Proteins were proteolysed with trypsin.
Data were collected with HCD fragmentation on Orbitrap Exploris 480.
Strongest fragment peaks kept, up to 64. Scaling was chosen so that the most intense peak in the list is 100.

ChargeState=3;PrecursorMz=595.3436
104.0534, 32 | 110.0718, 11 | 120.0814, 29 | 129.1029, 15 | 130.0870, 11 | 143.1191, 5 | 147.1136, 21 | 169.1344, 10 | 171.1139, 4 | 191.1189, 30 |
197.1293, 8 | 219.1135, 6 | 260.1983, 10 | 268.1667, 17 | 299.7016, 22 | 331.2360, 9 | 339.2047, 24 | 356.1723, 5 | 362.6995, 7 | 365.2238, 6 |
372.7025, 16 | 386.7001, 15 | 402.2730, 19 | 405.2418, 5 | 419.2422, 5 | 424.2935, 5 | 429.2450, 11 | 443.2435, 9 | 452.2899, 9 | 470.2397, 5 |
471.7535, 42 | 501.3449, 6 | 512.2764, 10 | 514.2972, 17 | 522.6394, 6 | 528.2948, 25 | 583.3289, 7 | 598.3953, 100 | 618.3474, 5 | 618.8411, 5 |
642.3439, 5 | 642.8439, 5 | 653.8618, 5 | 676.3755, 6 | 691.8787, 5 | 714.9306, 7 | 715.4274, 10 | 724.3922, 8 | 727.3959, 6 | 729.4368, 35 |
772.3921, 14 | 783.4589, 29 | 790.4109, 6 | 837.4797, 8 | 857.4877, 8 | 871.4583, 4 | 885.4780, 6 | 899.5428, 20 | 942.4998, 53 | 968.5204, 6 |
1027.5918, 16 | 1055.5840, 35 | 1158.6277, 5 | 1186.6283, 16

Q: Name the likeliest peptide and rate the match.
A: AFHRPYLGIMPVAALK (99%)

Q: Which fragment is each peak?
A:
ion	m/z
y1	147.11
y2	260.20
y3	331.24
y4	402.27
y5	501.34
y6	598.40
y6 2+	299.70
y7	729.44
y7 2+	365.22
y9	899.54
y13 2+	714.93
y14 2+	783.46
y14 3+	522.64
b2	219.11
b3	356.17
b4	512.28
b6	772.39
b6 2+	386.70
b7	885.48
b7 2+	443.24
b8	942.50
b8 2+	471.75
b9	1055.58
b9 2+	528.29
b10	1186.63
b11 2+	642.34
b12 2+	691.88
b13 2+	727.40
y1-H2O	129.10
y1-NH3	130.09
a2	191.12
a7	857.49
a9	1027.59
a10	1158.63
LG-CO internal	143.12
PV-CO internal	169.13
LG internal	171.11
PV internal	197.13
PVA internal	268.17
PVAA internal	339.20
PVAAL internal	452.29
Imm-M	104.05
Imm-H	110.07
Imm-F	120.08
b11 2+ iso1	642.84
y13 2+ iso1	715.43